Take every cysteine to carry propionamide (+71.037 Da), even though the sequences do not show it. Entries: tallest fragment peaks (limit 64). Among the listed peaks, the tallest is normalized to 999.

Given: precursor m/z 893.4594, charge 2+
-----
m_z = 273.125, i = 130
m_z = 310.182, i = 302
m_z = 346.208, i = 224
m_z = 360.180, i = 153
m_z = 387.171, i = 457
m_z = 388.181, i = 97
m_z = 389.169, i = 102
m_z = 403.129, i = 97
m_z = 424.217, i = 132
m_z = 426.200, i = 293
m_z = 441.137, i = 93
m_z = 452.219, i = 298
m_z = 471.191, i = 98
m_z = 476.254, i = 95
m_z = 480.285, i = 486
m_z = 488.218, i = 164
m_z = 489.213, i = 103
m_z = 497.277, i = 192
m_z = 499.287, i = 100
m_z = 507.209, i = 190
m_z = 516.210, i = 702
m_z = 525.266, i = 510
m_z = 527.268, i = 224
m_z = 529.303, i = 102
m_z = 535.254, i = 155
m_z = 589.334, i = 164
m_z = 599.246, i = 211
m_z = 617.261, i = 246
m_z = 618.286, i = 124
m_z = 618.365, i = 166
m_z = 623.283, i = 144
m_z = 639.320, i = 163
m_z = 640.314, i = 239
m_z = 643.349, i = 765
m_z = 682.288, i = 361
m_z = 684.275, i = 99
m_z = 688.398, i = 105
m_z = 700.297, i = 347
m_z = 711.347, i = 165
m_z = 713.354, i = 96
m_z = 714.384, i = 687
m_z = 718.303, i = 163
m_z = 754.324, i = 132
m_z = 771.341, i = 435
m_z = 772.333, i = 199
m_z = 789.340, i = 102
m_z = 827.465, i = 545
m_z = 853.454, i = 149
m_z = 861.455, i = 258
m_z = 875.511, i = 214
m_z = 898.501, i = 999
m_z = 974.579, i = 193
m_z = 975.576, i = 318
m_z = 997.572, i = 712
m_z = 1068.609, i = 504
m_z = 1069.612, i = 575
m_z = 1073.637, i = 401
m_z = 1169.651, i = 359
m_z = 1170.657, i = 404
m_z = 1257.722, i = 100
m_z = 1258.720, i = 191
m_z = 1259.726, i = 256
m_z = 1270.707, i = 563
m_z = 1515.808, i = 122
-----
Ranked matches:
1. (+27.99)-LMNETTAVALAYGIYK - good, 90%
Modified residues: formylation on the N-terminus | Molecular formula: C81H128N18O25S | Calculated monoisotopic mass: 1784.9019 Da | Precursor mass error: +1.3 ppm | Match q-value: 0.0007 | Neutral mass: 1784.904 Da | Order taken from the database: L1-M2, G13-K16
Assigned peaks: 273.125 = b2; 387.171 = b3; 480.285 = y4; 488.218 = a4; 499.287 = y9++; 516.210 = b4; 599.246 = b5-H2O; 617.261 = b5; 643.349 = y5; 700.297 = b6-H2O; 714.384 = y6; 718.303 = b6; 771.341 = b7-H2O; 772.333 = b7-NH3; 789.340 = b7; 827.465 = y7; 898.501 = y8; 997.572 = y9; 1068.609 = y10; 1069.612 = y10 isotope; 1169.651 = y11; 1170.657 = y11 isotope; 1270.707 = y12

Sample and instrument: The analysed material came from Homo sapiens. Conditions of this sample: material: cerebral cortex; clinical group: chronic traumatic encephalopathy; extract: sarkosyl-insoluble fraction. Proteins were proteolysed with trypsin. Recorded on timsTOF Pro.